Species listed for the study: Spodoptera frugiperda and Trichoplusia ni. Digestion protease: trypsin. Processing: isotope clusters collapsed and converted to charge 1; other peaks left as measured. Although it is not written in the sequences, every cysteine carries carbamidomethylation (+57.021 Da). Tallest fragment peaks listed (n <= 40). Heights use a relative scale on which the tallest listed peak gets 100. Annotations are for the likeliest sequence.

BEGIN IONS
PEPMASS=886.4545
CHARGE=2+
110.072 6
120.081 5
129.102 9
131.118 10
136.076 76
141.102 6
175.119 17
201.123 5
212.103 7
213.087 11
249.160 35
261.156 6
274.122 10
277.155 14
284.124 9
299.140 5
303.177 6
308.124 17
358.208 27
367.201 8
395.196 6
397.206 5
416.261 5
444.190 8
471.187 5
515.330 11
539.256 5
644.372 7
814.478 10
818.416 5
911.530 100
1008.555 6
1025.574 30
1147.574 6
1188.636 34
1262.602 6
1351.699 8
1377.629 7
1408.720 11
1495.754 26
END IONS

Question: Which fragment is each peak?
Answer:
* 175.119 = y(1)
* 303.177 = y(2)
* 416.261 = y(3)
* 515.330 = y(4)
* 644.372 = y(5)
* 814.478 = y(7)
* 911.530 = y(8)
* 1025.574 = y(9)
* 1188.636 = y(10)
* 1351.699 = y(11)
* 1408.720 = y(12)
* 1495.754 = y(13)
* 277.155 = b(2)
* 1008.555 = y(9)-NH3
* 249.160 = a(2)
* 201.123 = LS internal
* 212.103 = NP internal
* 308.124 = SGY internal
* 397.206 = PGLE internal
* 471.187 = SGYY internal
* 136.076 = immonium Y

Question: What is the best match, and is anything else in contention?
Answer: YLSGYYNPGLEVLQR
Posterior probability: 0.99

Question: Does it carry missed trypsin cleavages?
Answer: Zero missed sites.

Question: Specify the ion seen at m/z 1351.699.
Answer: Ion: y(11). m/z: 1351.699. Corresponds to the last 11 residues (YYNPGLEVLQR), charge 1+.